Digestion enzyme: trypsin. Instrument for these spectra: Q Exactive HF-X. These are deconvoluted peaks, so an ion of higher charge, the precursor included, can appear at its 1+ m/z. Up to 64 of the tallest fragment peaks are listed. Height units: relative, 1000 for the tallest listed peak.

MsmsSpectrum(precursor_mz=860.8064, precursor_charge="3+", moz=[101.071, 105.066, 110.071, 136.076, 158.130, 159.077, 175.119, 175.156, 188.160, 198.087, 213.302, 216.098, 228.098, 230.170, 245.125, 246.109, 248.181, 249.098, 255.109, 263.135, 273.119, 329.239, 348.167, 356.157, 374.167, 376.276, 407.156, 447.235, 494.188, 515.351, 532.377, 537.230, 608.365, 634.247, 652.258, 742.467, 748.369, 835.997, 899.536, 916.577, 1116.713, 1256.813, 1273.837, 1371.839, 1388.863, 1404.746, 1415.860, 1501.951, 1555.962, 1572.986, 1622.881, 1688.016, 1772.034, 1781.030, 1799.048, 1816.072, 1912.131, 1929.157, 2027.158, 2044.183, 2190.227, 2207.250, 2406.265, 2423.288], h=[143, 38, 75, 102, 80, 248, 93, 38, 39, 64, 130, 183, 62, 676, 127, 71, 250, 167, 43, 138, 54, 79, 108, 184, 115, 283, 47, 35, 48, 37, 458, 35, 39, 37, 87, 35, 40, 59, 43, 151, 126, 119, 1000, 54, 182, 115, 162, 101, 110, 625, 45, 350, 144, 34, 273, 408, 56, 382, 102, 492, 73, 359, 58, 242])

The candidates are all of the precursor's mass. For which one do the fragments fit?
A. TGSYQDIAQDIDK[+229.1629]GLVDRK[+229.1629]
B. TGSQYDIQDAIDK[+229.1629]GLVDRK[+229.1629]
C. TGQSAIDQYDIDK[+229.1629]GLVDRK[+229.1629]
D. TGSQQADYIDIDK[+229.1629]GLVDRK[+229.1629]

Answer: B

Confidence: 99%
Peak annotations: 101.07 (Q immonium), 136.08 (Y immonium), 159.08 (b2+), 198.09 (internal-SQ-H2O), 216.10 (internal-SQ), 228.10 (b3-H2O+), 230.17 (tag ion), 246.11 (b3+), 255.11 (internal-GSQ-H2O), 273.12 (internal-GSQ), 356.16 (b4-H2O+), 374.17 (b4+), 376.28 (y1+), 407.16 (internal-QYD), 494.19 (internal-SQYD), 515.35 (y2-NH3+), 532.38 (y2+), 537.23 (b5+), 634.25 (b6-H2O+), 652.26 (b6+), 742.47 (y9-H2O++), 836.00 (y11-NH3++), 916.58 (y6+), 1256.81 (y7-NH3+), 1273.84 (y7+), 1371.84 (y8-NH3+), 1388.86 (y8+), 1501.95 (y9+), 1555.96 (y10-NH3+), 1572.99 (y10+), 1688.02 (y11+), 1799.05 (y12-NH3+), 1816.07 (y12+), 1912.13 (y13-NH3+), 1929.16 (y13+), 2027.16 (y14-NH3+), 2044.18 (y14+), 2190.23 (y15-NH3+), 2207.25 (y15+)